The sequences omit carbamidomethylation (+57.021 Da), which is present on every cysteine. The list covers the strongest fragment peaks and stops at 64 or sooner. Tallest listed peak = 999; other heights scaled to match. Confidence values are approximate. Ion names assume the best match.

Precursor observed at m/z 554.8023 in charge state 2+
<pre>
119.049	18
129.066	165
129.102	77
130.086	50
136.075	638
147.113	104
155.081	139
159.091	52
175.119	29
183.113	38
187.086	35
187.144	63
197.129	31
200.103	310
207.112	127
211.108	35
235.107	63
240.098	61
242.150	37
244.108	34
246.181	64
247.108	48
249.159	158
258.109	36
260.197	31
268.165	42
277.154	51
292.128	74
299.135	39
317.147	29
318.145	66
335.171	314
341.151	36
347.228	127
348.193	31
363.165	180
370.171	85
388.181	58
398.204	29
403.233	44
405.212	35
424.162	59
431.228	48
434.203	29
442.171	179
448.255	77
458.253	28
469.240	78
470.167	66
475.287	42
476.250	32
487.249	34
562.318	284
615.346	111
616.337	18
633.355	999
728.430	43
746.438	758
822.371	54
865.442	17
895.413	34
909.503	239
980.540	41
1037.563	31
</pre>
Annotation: b(2) at 129.066; y(1)-H2O at 129.102; y(1)-NH3 at 130.086; imm Y at 136.075; y(1) at 147.113; b(3) at 200.103; int. AY-CO at 207.112; int. AY at 235.107; y(2) at 246.181; int. YI-CO at 249.159; int. YI at 277.154; int. GAY at 292.128; int. SQT-H2O at 299.135; int. SQT at 317.147; a(4) at 335.171; y(3) at 347.228; int. AYI at 348.193; b(4) at 363.165; int. ASQT at 388.181; int. GAYI at 405.212; a(5) at 448.255; y(4) at 475.287; b(5) at 476.250; y(5) at 562.318; y(6)-H2O at 615.346; y(6) at 633.355; y(7)-H2O at 728.430; y(7) at 746.438; y(8) at 909.503; y(9) at 980.540; y(10) at 1037.563
Top candidate: AGAYIASQTVK
Chance of being right: 0.99
Mods: none
Elemental formula: C49H81N13O16
Monoisotopic mass: 1107.5924 Da
Mass error: -2.1 ppm
Protein: Proteasome subunit beta type-5 (PSMB5, P28074)
Protein positions: 81-91
Protein's organism: Homo sapiens
Order taken from the database: none

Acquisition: Biological source: Homo sapiens. Fragmented by HCD.